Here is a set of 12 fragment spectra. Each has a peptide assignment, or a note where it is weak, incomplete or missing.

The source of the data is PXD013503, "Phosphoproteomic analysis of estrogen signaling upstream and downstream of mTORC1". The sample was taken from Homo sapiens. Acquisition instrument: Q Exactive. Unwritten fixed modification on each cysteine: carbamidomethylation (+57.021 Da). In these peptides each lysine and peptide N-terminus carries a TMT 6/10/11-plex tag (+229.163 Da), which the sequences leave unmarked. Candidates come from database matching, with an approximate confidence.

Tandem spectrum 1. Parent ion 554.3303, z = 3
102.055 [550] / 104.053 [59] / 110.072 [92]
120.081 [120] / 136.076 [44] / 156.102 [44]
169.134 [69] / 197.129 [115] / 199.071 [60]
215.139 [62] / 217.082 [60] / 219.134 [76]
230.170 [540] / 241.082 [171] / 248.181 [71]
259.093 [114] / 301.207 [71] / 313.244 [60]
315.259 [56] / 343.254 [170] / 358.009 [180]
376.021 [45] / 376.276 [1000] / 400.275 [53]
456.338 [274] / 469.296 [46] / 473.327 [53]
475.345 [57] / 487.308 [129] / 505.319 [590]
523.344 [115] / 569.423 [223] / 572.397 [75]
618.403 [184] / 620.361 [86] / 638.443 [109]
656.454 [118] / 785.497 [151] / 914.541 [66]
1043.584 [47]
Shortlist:
1. LLLSEEEIEK (prob. 0.99)
Chemical formula: C69[13C]8H131N13[15N]2O24 | Explained intensity: 74% | Bond coverage: 9 of 9 | From protein: Phosphopantothenate--cysteine ligase (PPCS, Q9HAB8)
Matched peaks:
102.055 [550] <immonium E> / 104.053 [59] <?> / 110.072 [92] <?>
120.081 [120] <?> / 136.076 [44] <?> / 156.102 [44] <?>
169.134 [69] <?> / 197.129 [115] <?> / 199.071 [60] <internal SE-18>
215.139 [62] <?> / 217.082 [60] <internal SE> / 219.134 [76] <?>
230.170 [540] <tag ion> / 241.082 [171] <internal EE-18> / 248.181 [71] <?>
259.093 [114] <internal EE> / 301.207 [71] <?> / 313.244 [60] <?>
315.259 [56] <a1> / 343.254 [170] <b1> / 358.009 [180] <?>
376.021 [45] <?> / 376.276 [1000] <y1> / 400.275 [53] <?>
456.338 [274] <b2> / 469.296 [46] <?> / 473.327 [53] <?>
475.345 [57] <?> / 487.308 [129] <y2-18> / 505.319 [590] <y2>
523.344 [115] <?> / 569.423 [223] <b3> / 572.397 [75] <?>
618.403 [184] <y3> / 620.361 [86] <?> / 638.443 [109] <b4-18>
656.454 [118] <b4> / 785.497 [151] <b5> / 914.541 [66] <b6>
1043.584 [47] <b7>

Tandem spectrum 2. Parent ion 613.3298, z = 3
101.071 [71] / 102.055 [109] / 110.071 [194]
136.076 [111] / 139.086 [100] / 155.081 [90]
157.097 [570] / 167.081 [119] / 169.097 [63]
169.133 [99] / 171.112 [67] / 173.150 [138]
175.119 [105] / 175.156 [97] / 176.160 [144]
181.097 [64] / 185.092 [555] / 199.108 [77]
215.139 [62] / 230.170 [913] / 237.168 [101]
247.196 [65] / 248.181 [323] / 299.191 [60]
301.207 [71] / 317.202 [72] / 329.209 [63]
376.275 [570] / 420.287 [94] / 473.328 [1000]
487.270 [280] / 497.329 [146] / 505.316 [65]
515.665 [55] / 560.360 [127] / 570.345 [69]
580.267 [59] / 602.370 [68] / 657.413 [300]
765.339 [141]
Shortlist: no confident match

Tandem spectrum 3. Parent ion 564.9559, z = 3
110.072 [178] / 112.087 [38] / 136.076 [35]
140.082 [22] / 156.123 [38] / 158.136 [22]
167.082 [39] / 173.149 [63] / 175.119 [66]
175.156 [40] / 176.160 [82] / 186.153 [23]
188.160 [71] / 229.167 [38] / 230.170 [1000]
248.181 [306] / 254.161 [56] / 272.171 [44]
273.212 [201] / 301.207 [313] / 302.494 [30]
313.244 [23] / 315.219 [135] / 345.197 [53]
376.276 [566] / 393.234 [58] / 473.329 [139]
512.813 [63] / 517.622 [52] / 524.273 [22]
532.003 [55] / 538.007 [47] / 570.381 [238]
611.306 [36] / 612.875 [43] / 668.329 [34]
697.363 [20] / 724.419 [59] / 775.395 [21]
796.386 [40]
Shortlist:
1. YMSGQTS(ph)PRK (prob. 0.85)
2. YMSGQT(ph)SPRK (prob. 0.15)
Positional isomers that this scan does not fully resolve.
Chemical formula: C64[13C]8H120N17[15N]2O23PS | Explained intensity: 45% | Bond coverage: 7 of 9 | From protein: Rab5 GDP/GTP exchange factor (RABGEF1, Q9UJ41)
Matched peaks (first sequence):
110.072 [178] <?> / 112.087 [38] <immonium R-17> / 136.076 [35] <immonium Y>
140.082 [22] <?> / 156.123 [38] <?> / 158.136 [22] <?>
167.082 [39] <?> / 173.149 [63] <?> / 175.119 [66] <?>
175.156 [40] <?> / 176.160 [82] <?> / 186.153 [23] <?>
188.160 [71] <?> / 229.167 [38] <?> / 230.170 [1000] <tag ion>
248.181 [306] <?> / 254.161 [56] <?> / 272.171 [44] <?>
273.212 [201] <?> / 301.207 [313] <?> / 302.494 [30] <?>
313.244 [23] <?> / 315.219 [135] <y3^2+> / 345.197 [53] <?>
376.276 [566] <y1> / 393.234 [58] <b1> / 473.329 [139] <?>
512.813 [63] <?> / 517.622 [52] <?> / 524.273 [22] <b2>
532.003 [55] <?> / 538.007 [47] <?> / 570.381 [238] <?>
611.306 [36] <b3> / 612.875 [43] <?> / 668.329 [34] <b4>
697.363 [20] <?> / 724.419 [59] <?> / 775.395 [21] <?>
796.386 [40] <b5>

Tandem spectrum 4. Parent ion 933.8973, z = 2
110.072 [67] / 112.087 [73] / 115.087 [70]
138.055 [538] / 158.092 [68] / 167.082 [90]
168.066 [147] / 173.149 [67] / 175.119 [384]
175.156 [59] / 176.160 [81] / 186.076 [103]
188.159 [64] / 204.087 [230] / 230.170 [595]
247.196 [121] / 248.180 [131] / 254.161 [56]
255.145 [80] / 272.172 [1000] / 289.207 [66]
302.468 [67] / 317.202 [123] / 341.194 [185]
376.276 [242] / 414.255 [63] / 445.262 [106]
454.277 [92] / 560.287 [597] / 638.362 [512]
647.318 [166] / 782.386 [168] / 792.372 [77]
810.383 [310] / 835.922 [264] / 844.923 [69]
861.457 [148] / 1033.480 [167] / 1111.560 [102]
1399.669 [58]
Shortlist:
1. SQDSYPGS(ph)PSLS(ph)PR (prob. 0.98)
Chemical formula: C70[13C]4H118N19[15N]O32P2 | Explained intensity: 63% | Bond coverage: 7 of 13 | From protein: Ran-binding protein 10 (RANBP10, Q6VN20)
Matched peaks:
110.072 [67] <?> / 112.087 [73] <immonium R-17> / 115.087 [70] <?>
138.055 [538] <?> / 158.092 [68] <y1-17> / 167.082 [90] <?>
168.066 [147] <?> / 173.149 [67] <?> / 175.119 [384] <y1>
175.156 [59] <?> / 176.160 [81] <?> / 186.076 [103] <?>
188.159 [64] <?> / 204.087 [230] <?> / 230.170 [595] <tag ion>
247.196 [121] <?> / 248.180 [131] <?> / 254.161 [56] <y2-18>
255.145 [80] <y2-17> / 272.172 [1000] <y2> / 289.207 [66] <a1>
302.468 [67] <?> / 317.202 [123] <b1> / 341.194 [185] <y3-98>
376.276 [242] <?> / 414.255 [63] <?> / 445.262 [106] <b2>
454.277 [92] <y4-98> / 560.287 [597] <b3> / 638.362 [512] <y6-98>
647.318 [166] <b4> / 782.386 [168] <a5> / 792.372 [77] <b5-18>
810.383 [310] <b5> / 835.922 [264] <?> / 844.923 [69] <?>
861.457 [148] <?> / 1033.480 [167] <b8-98> / 1111.560 [102] <?>
1399.669 [58] <?>

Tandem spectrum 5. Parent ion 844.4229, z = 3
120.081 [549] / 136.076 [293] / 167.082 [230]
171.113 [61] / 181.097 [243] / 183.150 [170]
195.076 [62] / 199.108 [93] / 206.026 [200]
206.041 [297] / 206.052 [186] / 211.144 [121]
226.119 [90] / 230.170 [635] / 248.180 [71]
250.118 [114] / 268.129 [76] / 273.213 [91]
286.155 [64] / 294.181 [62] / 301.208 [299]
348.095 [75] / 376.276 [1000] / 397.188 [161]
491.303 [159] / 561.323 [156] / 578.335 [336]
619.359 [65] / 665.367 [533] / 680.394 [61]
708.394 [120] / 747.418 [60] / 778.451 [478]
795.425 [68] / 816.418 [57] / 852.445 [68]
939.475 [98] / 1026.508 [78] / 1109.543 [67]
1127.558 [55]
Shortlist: unknown

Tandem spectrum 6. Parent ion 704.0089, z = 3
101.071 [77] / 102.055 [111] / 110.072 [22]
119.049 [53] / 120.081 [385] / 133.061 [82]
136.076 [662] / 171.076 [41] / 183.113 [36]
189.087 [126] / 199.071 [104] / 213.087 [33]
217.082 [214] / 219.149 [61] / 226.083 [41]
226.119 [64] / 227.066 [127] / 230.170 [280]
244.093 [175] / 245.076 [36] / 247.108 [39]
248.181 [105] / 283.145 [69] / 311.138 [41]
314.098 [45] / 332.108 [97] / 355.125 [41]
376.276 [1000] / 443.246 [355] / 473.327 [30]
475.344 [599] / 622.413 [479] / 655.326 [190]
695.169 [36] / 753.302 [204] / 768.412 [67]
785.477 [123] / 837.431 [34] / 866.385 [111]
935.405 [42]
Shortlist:
1. SGS(ph)PDLSEDQYFVK (prob. 0.95)
Chemical formula: C85[13C]8H143N18[15N]2O33P | Explained intensity: 89% | Bond coverage: 6 of 13 | From protein: GRB2-associated and regulator of MAPK protein 1 (GAREM1, Q9H706)
Matched peaks:
101.071 [77] <immonium Q> / 102.055 [111] <immonium E> / 110.072 [22] <?>
119.049 [53] <?> / 120.081 [385] <immonium F> / 133.061 [82] <?>
136.076 [662] <immonium Y> / 171.076 [41] <?> / 183.113 [36] <?>
189.087 [126] <internal SE-28> / 199.071 [104] <internal SE-18> / 213.087 [33] <internal PD>
217.082 [214] <internal SE> / 219.149 [61] <?> / 226.083 [41] <?>
226.119 [64] <?> / 227.066 [127] <internal ED-18> / 230.170 [280] <tag ion>
244.093 [175] <internal DQ> / 245.076 [36] <internal ED> / 247.108 [39] <?>
248.181 [105] <?> / 283.145 [69] <internal YF-28> / 311.138 [41] <internal YF>
314.098 [45] <internal SED-18> / 332.108 [97] <internal SED> / 355.125 [41] <?>
376.276 [1000] <y1> / 443.246 [355] <b3-98> / 473.327 [30] <?>
475.344 [599] <y2> / 622.413 [479] <y3> / 655.326 [190] <b5-98>
695.169 [36] <?> / 753.302 [204] <b5> / 768.412 [67] <b6-98>
785.477 [123] <y4> / 837.431 [34] <?> / 866.385 [111] <b6>
935.405 [42] <b7-18>

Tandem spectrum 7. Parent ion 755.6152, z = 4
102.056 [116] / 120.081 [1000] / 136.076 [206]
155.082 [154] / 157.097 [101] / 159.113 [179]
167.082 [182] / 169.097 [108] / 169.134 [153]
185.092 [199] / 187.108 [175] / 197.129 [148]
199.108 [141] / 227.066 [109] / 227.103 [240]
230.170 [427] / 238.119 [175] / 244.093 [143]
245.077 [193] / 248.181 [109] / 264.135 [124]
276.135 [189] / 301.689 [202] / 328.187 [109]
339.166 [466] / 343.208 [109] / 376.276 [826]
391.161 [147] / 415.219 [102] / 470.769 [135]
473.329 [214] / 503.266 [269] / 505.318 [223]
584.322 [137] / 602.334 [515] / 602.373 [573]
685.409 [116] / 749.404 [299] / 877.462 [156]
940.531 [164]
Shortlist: unidentified

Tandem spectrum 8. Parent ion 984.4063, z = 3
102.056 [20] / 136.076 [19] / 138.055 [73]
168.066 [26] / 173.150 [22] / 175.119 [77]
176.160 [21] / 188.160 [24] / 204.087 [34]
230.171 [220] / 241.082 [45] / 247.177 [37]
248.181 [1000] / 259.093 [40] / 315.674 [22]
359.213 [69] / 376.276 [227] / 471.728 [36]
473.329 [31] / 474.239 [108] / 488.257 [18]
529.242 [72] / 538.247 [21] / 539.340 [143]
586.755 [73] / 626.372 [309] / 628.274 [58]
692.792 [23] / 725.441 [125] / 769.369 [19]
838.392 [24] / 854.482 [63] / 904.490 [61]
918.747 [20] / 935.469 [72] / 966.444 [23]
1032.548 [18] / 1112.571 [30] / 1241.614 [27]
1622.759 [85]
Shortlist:
1. EDRENS(ph)DDT(ph)EEEEEEVSYK with an M+1 precursor (prob. 0.90)
Chemical formula: C108[13C]8H180N26[15N]2O57P2 | Explained intensity: 46% | Bond coverage: 10 of 18 | From protein: Zinc finger protein 652 (ZNF652, Q9Y2D9)
Matched peaks:
102.056 [20] <immonium E> / 136.076 [19] <immonium Y> / 138.055 [73] <?>
168.066 [26] <?> / 173.150 [22] <?> / 175.119 [77] <?>
176.160 [21] <?> / 188.160 [24] <?> / 204.087 [34] <?>
230.171 [220] <tag ion> / 241.082 [45] <?> / 247.177 [37] <?>
248.181 [1000] <?> / 259.093 [40] <?> / 315.674 [22] <b3^2+>
359.213 [69] <b1> / 376.276 [227] <y1> / 471.728 [36] <b6-98^2+>
473.329 [31] <?> / 474.239 [108] <b2> / 488.257 [18] <?>
529.242 [72] <b7-98^2+> / 538.247 [21] <?> / 539.340 [143] <y2>
586.755 [73] <b8-98^2+> / 626.372 [309] <y3> / 628.274 [58] <?>
692.792 [23] <?> / 725.441 [125] <y4> / 769.369 [19] <?>
838.392 [24] <?> / 854.482 [63] <y5> / 904.490 [61] <?>
918.747 [20] <?> / 935.469 [72] <?> / 966.444 [23] <?>
1032.548 [18] <?> / 1112.571 [30] <y7> / 1241.614 [27] <y8>
1622.759 [85] <?>

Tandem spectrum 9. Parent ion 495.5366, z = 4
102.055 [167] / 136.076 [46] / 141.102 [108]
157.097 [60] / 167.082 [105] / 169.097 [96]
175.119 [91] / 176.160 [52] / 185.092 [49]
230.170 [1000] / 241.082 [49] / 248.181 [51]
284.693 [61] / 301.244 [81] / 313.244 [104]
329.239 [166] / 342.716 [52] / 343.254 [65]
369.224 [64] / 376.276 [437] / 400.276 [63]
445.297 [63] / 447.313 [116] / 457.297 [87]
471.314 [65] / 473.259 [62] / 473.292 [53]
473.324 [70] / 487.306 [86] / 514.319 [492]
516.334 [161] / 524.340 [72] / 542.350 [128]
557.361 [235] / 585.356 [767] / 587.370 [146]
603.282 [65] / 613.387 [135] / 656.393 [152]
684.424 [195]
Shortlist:
1. VAGGAAPSKPAS(ph)AK (prob. 0.99)
Chemical formula: C76[13C]12H151N19[15N]3O26P | Explained intensity: 81% | Bond coverage: 8 of 13 | From protein: Nucleolar and coiled-body phosphoprotein 1 (NOLC1, Q14978)
Matched peaks:
102.055 [167] <?> / 136.076 [46] <?> / 141.102 [108] <internal AP-28>
157.097 [60] <internal PS-28> / 167.082 [105] <internal PS-18> / 169.097 [96] <internal AP>
175.119 [91] <?> / 176.160 [52] <?> / 185.092 [49] <internal PS>
230.170 [1000] <tag ion> / 241.082 [49] <?> / 248.181 [51] <?>
284.693 [61] <?> / 301.244 [81] <a1> / 313.244 [104] <?>
329.239 [166] <b1> / 342.716 [52] <y5-98^2+> / 343.254 [65] <?>
369.224 [64] <?> / 376.276 [437] <y1> / 400.276 [63] <b2>
445.297 [63] <internal SK> / 447.313 [116] <y2> / 457.297 [87] <b3>
471.314 [65] <?> / 473.259 [62] <?> / 473.292 [53] <?>
473.324 [70] <?> / 487.306 [86] <?> / 514.319 [492] <b4>
516.334 [161] <y3-98> / 524.340 [72] <internal PSK-18> / 542.350 [128] <internal PSK>
557.361 [235] <a5> / 585.356 [767] <b5> / 587.370 [146] <y4-98>
603.282 [65] <?> / 613.387 [135] <y8-98^2+> / 656.393 [152] <b6>
684.424 [195] <y5-98>

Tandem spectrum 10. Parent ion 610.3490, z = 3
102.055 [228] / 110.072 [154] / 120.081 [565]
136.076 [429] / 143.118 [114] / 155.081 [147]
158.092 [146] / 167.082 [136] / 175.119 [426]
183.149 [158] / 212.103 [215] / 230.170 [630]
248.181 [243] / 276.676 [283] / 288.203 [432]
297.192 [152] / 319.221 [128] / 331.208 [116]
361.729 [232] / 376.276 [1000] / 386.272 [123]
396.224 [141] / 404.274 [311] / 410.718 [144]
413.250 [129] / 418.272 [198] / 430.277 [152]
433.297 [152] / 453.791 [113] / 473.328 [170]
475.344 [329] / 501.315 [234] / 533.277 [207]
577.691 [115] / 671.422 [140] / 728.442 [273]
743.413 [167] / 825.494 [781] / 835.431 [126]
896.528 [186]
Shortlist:
1. RPS(ph)LGLAPGGLAVVGR (prob. 0.99)
Chemical formula: C75[13C]4H139N23[15N]O23P | Explained intensity: 47% | Bond coverage: 10 of 15 | From protein: Protein Wiz (WIZ, O95785)
Matched peaks:
102.055 [228] <?> / 110.072 [154] <?> / 120.081 [565] <?>
136.076 [429] <?> / 143.118 [114] <?> / 155.081 [147] <?>
158.092 [146] <y1-17> / 167.082 [136] <?> / 175.119 [426] <y1>
183.149 [158] <?> / 212.103 [215] <internal PGG> / 230.170 [630] <tag ion>
248.181 [243] <?> / 276.676 [283] <b3-98^2+> / 288.203 [432] <?>
297.192 [152] <?> / 319.221 [128] <?> / 331.208 [116] <y3>
361.729 [232] <b5-98^2+> / 376.276 [1000] <?> / 386.272 [123] <b1>
396.224 [141] <internal PGGLA> / 404.274 [311] <?> / 410.718 [144] <b5^2+>
413.250 [129] <y9^2+> / 418.272 [198] <b6-98^2+> / 430.277 [152] <y4>
433.297 [152] <?> / 453.791 [113] <b7-98^2+> / 473.328 [170] <?>
475.344 [329] <?> / 501.315 [234] <y5> / 533.277 [207] <?>
577.691 [115] <p-98^3+> / 671.422 [140] <y7> / 728.442 [273] <y8>
743.413 [167] <?> / 825.494 [781] <y9> / 835.431 [126] <?>
896.528 [186] <y10>

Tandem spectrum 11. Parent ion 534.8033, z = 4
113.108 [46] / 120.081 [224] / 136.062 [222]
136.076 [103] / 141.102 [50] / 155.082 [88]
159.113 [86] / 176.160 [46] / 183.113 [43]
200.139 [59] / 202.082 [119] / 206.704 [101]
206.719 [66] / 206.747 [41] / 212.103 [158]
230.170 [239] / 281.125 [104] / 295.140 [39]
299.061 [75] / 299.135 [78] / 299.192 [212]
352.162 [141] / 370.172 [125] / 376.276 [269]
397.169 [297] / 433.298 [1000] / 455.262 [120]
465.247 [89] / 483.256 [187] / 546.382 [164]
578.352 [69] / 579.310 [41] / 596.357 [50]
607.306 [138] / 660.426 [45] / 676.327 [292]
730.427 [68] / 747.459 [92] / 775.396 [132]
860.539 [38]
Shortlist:
1. S(ph)PISVPGGSALISNLGK with an M+1 precursor (prob. 0.99)
Chemical formula: C86[13C]8H162N21[15N]2O30P | Explained intensity: 65% | Bond coverage: 8 of 16 | From protein: Host cell factor 1 (HCFC1, P51610)
Matched peaks:
113.108 [46] <?> / 120.081 [224] <?> / 136.062 [222] <?>
136.076 [103] <?> / 141.102 [50] <?> / 155.082 [88] <internal PG>
159.113 [86] <?> / 176.160 [46] <?> / 183.113 [43] <?>
200.139 [59] <?> / 202.082 [119] <internal SN> / 206.704 [101] <?>
206.719 [66] <?> / 206.747 [41] <?> / 212.103 [158] <internal PGG>
230.170 [239] <tag ion> / 281.125 [104] <?> / 295.140 [39] <?>
299.061 [75] <?> / 299.135 [78] <internal PGGS> / 299.192 [212] <?>
352.162 [141] <?> / 370.172 [125] <internal PGGSA> / 376.276 [269] <y1>
397.169 [297] <b1> / 433.298 [1000] <y2> / 455.262 [120] <?>
465.247 [89] <?> / 483.256 [187] <internal PGGSAL> / 546.382 [164] <y3>
578.352 [69] <?> / 579.310 [41] <a3> / 596.357 [50] <b4-98>
607.306 [138] <b3> / 660.426 [45] <y4> / 676.327 [292] <b4-18>
730.427 [68] <y5-17> / 747.459 [92] <y5> / 775.396 [132] <b5-18>
860.539 [38] <y6>

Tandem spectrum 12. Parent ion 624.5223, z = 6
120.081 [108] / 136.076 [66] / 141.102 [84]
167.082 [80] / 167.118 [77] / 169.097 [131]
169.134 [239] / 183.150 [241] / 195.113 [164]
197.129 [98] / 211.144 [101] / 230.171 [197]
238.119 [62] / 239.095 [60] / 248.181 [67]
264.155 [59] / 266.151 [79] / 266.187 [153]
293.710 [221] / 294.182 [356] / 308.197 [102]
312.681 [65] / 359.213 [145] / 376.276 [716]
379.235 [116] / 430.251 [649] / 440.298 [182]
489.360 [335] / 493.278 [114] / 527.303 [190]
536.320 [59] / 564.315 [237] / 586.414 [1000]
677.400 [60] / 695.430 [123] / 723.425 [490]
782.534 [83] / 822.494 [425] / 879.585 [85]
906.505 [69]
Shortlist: no confident match